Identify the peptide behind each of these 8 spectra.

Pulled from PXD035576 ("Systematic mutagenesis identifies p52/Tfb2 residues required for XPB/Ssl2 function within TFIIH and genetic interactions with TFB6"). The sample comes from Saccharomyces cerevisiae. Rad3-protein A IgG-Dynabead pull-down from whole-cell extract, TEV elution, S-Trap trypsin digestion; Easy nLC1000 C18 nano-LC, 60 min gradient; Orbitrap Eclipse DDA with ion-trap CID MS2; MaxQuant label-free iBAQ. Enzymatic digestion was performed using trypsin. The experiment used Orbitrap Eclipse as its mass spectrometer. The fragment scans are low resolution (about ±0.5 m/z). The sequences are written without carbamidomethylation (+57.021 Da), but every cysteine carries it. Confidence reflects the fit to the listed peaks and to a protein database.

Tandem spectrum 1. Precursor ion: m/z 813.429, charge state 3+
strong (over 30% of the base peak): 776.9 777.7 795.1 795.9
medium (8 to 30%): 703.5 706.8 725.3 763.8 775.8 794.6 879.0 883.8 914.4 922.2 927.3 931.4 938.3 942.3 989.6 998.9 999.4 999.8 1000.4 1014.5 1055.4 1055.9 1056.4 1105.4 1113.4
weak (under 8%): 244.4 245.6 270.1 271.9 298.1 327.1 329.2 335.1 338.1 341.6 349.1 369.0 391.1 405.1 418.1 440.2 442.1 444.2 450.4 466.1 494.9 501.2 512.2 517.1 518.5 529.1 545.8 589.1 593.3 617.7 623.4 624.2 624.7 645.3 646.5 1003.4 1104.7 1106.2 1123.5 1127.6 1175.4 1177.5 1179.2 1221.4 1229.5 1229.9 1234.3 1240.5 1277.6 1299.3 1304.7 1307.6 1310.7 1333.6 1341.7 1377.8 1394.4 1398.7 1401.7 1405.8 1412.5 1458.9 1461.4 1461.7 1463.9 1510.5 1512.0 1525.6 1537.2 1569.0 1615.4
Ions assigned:
  329.2 y3 +GPR
  999.8 y18++
  327.1 b2 +YY
  440.2 b3 +I
  999.4 b17++
  1055.4 b18++ +L
  1014.5 a8
  725.3 y7 or b12-H2O++
Proposed sequence: YYIPVDQYPDVNFVGLLLGPR - very likely
PTMs: none
Observed mass: 2437.265 Da
Order not fixed by the main ion series: P4-L17, G19-R21

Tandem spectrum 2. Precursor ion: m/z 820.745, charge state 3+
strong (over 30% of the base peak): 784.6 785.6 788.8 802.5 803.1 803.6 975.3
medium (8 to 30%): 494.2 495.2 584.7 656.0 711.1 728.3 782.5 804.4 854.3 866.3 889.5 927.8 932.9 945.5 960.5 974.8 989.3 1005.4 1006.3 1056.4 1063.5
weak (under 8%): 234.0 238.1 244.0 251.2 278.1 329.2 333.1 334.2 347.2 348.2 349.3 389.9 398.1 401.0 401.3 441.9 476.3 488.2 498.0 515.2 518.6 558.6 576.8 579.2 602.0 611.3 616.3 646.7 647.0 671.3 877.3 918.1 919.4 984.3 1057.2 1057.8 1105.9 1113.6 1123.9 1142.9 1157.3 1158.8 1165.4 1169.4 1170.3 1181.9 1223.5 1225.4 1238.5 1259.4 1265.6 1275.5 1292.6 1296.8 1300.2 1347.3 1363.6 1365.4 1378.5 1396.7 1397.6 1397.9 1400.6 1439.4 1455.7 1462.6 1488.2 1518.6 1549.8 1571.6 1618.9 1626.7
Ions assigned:
  494.2 y4
  1063.5 y9
  1292.6 y11 +ND
  647.0 y11++
  1455.7 y12 +Y
  728.3 y12++
  866.3 y14++ +FQ
  1157.3 y19++
  488.2 b4
  616.3 b5 +Q
  1005.4 b8 +NFQ
  584.7 b9++ +Y
  1397.6 b11 +ND
  927.8 b15++
  329.2 y3-H2O
  476.3 y4-H2O
  975.3 b16-H2O++
Proposed sequence: M[+15.9949]NILQNFQYNDQINTIFLSK - very likely
PTMs: oxidation on M1
Observed mass: 2459.213 Da
Order not fixed by the main ion series: N2-L4, F7-Q8, N10-D11, Q12-T15, F17-K20

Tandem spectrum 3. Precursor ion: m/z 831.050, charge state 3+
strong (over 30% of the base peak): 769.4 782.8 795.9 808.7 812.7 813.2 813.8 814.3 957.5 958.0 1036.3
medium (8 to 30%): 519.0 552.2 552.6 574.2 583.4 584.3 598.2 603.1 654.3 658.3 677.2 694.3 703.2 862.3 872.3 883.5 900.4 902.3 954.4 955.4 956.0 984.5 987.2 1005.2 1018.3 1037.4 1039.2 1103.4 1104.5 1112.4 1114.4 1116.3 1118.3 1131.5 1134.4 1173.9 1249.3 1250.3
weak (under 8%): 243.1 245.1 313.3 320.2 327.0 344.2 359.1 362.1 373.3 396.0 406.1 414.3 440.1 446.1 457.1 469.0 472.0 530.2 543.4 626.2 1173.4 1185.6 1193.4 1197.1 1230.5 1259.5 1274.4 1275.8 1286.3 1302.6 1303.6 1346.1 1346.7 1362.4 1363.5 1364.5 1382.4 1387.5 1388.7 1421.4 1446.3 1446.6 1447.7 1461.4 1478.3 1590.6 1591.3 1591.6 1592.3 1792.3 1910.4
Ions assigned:
  373.3 y3 +IIK
  583.4 y5 +PL
  654.3 y6 +A
  769.4 y7 +D
  900.4 y8 +M
  440.1 b3 +YFE
  626.2 b4 +W
  1005.2 b7 +TDY
  1134.4 b8 +E
  1249.3 b9 +D
  1362.4 b10 +L
  1591.6 b12 +DN
  795.9 b12++
  862.3 b13++ +M
  987.2 b7-H2O
  598.2 a4
  1116.3 b8-H2O or b18++
  1250.3 b9 isotope
  1363.5 b10 isotope
Proposed sequence: YFEWTDYEDLDNMDAPLIIK - very likely
PTMs: none
Observed mass: 2490.128 Da
Order not fixed by the main ion series: Y1-E3, T5-Y7, D11-N12, P16-L17, I18-K20

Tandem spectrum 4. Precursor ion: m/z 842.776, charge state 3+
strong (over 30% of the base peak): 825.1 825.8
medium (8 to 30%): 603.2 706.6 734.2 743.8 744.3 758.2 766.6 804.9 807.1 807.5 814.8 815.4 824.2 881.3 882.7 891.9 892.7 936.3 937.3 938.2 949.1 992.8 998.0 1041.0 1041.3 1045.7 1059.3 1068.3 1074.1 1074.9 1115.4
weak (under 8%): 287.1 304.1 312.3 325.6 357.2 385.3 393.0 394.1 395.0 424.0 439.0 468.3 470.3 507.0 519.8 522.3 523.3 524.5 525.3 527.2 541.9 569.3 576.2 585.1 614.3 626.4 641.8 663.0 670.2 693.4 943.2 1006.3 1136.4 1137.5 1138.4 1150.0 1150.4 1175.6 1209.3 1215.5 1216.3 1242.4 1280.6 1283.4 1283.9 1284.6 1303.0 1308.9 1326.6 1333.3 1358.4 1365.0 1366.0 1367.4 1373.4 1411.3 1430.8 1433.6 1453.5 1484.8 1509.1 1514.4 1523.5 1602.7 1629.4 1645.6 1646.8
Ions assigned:
  304.1 y2 +ER
  603.2 y5 +DIA
  734.2 y6 +M
  881.3 y7 +F
  1242.4 y10 +FTL
  807.1 y13++ +IEE
  527.2 b6
  626.4 b7 +V
  1137.5 b12-H2O
  569.3 b12-H2O++
  1138.4 b12-H2O isotope
Proposed sequence: TGLAAIVSTVIEEFTLFMDIAER - very likely
PTMs: none
Observed mass: 2525.306 Da
Order not fixed by the main ion series: T1-I6, S8-V10, I11-E13, F14-L16, D19-A21, E22-R23

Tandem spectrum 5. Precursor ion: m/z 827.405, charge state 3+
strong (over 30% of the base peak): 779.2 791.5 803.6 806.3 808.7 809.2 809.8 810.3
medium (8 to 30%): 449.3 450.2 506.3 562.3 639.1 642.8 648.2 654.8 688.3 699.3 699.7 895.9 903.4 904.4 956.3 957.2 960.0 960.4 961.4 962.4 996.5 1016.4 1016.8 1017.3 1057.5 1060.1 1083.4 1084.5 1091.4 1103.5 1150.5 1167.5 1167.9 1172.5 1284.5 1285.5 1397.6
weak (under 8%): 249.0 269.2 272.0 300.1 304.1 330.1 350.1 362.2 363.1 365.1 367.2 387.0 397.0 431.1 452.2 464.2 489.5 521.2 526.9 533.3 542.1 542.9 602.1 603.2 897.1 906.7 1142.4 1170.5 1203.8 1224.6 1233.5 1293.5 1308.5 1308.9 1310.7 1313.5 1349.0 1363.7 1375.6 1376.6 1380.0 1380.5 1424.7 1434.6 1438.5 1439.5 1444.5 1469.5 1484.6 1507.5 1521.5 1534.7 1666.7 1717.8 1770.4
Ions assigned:
  362.2 y3 +NTK
  449.3 y4 +S
  562.3 y5 +I
  996.5 y9
  1083.4 y10 +S
  1310.7 y12 +NL
  1091.4 y21++
  300.1 b2 +WI
  1057.5 b10
  1170.5 b11 +L
  1284.5 b12 +N
  642.8 b12++
  1397.6 b13 +L
  699.3 b13++
  1484.6 b14 +S
  960.4 b18++
  1016.8 b19++ +I
  1060.1 b20++ +S
  1167.9 b22++ +NT
  1293.5 y12-NH3
  272.0 a2
  450.2 y4 isotope
  1084.5 y10 isotope
  1285.5 b12 isotope
Proposed sequence: WIAQGLSDADLNLSTDM[+15.9949]AISNTK - very likely
PTMs: oxidation on M17
Observed mass: 2479.193 Da
Order not fixed by the main ion series: W1-I2, A3-D10, T15-A18, N21-T22

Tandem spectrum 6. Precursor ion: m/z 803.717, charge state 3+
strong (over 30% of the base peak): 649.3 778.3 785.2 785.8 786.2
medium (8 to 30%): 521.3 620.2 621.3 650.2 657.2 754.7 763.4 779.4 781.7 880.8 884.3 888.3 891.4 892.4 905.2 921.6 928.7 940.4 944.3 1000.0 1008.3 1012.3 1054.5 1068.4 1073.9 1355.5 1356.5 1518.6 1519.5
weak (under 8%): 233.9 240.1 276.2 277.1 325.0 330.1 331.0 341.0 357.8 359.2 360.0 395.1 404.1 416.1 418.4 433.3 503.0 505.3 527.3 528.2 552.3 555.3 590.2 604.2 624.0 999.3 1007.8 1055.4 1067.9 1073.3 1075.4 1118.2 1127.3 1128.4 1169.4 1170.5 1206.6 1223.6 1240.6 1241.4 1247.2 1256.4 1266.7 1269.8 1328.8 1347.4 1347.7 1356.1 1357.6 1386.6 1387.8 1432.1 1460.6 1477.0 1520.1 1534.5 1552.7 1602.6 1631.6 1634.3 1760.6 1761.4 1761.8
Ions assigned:
  552.3 y4
  649.3 y5 +P
  778.3 y6 +E
  891.4 y7 +L
  1054.5 y8 +Y
  1169.4 y9 +D
  763.4 y12++ +QDL
  785.2 b6
  884.3 b7 +V
  1012.3 b8 +Q
  1127.3 b9 +D
  1240.6 b10 +L
  1355.5 b11 +D
  1518.6 b12 +Y
  1631.6 b13 +L
  1760.6 b14 +E
  880.8 b14++
  754.7 y12-NH3++ or y12-H2O++
  650.2 y5 isotope
  779.4 y6 isotope
  892.4 y7 isotope
  1055.4 y8 isotope
  1170.5 y9 isotope
  1519.5 b12 isotope
  1761.4 b14 isotope
Proposed sequence: LDYYTEVQDLDYLEPYIEK - near certain
PTMs: none
Observed mass: 2408.129 Da
Order not fixed by the main ion series: L1-E6, Y16-K19

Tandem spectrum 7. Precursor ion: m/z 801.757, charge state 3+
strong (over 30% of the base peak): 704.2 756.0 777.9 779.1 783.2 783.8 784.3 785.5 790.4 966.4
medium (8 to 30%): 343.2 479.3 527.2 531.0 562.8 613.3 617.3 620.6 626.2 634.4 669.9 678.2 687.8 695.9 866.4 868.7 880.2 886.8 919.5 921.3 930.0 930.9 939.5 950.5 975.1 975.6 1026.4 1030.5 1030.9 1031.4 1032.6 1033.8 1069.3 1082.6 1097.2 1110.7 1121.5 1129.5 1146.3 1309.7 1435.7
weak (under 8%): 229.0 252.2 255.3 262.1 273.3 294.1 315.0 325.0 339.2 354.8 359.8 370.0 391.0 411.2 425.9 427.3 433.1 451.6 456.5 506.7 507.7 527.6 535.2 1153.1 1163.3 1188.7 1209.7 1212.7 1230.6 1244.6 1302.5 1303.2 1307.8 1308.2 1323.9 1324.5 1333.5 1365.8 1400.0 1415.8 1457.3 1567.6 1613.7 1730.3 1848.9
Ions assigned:
  704.2 y6
  919.5 y8 +NT
  1032.6 y9 +L
  1030.9 y21++
  343.2 b3 +NDL
  527.2 b5 +IA
  1082.6 b12
  1030.5 b21++
  1129.5 b23++ +VV
  930.0 y19-H2O++
  966.4 b11-NH3
  1121.5 b13-H2O
Proposed sequence: NDLIAGAIGGTVGTMLNTPFDVVK - very likely
PTMs: none
Observed mass: 2402.249 Da
Order not fixed by the main ion series: N1-L3, I4-A5, G6-V12, G13-M15, N17-T18, P19-D21

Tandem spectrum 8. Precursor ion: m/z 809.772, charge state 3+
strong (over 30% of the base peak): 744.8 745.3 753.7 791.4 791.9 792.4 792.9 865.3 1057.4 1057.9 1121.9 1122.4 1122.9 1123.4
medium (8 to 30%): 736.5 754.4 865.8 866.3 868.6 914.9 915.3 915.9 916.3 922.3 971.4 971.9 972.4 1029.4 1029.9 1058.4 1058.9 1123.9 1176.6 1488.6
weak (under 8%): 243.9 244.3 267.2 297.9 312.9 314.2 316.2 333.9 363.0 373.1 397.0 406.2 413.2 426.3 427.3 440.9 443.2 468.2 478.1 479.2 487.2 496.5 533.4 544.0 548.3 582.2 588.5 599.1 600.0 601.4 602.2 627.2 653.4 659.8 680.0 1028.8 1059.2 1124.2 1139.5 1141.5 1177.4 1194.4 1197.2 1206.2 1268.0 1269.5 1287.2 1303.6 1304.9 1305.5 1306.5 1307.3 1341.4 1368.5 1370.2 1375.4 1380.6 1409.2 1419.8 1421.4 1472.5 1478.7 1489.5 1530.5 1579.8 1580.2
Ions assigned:
  865.3 y15++
  915.3 y16++ +V
  971.9 y17++ +L
  1029.4 y18++ +D
  1057.9 y19++ +G
  1122.4 y20++ +E
  314.2 b3 +ALE
  599.1 b6 +GDL
  868.6 b9 +VAV
  468.2 b5-H2O
Proposed sequence: ALEGDLVAVELLVVDDVWESKK - very likely
PTMs: none
Observed mass: 2426.294 Da
Order not fixed by the main ion series: A1-L2, A8-V9, E10-K22